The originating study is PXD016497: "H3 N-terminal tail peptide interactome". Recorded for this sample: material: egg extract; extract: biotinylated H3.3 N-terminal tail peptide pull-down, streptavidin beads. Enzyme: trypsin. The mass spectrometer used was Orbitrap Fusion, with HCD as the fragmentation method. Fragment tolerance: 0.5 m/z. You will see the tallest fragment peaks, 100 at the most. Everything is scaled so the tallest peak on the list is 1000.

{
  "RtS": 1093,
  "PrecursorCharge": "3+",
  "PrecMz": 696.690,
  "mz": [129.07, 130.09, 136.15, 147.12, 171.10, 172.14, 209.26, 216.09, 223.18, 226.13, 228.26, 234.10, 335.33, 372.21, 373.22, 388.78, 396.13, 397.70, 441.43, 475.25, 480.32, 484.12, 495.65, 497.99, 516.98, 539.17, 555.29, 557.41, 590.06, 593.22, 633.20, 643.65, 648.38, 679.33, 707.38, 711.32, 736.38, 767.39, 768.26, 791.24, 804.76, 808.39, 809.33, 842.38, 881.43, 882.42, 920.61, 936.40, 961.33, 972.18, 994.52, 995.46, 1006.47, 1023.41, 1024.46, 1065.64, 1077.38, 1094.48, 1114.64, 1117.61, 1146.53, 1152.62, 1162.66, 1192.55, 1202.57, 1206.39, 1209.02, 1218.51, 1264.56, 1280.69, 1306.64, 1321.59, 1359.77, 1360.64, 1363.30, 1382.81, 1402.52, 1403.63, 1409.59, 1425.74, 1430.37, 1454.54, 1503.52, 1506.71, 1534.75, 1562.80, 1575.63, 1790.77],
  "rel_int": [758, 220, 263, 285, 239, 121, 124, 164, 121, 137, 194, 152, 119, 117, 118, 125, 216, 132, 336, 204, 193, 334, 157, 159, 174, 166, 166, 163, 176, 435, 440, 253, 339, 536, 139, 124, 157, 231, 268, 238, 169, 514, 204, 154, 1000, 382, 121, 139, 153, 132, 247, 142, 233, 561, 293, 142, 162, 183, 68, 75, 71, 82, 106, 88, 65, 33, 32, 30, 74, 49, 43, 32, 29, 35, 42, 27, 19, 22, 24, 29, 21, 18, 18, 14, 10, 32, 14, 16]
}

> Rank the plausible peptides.
1. LGIKPEENLASQNTGSNTSK (confidence 99%)

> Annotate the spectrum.
* 129.07 = y1-H2O
* 147.12 = y1
* 171.10 = b2
* 216.09 = y2-H2O
* 234.10 = y2
* 441.43 = b8(2+)
* 497.99 = b9(2+)
* 593.22 = y6
* 767.39 = b7
* 791.24 = y8-NH3
* 808.39 = y8
* 809.33 = y8 iso1
* 881.43 = b8
* 882.42 = b8 iso1
* 936.40 = y9
* 994.52 = b9
* 995.46 = b9 iso1
* 1023.41 = y10
* 1024.46 = y10 iso1
* 1065.64 = b10
* 1094.48 = y11
* 1152.62 = b11
* 1280.69 = b12
* 1321.59 = y13
* 1534.75 = b15-H2O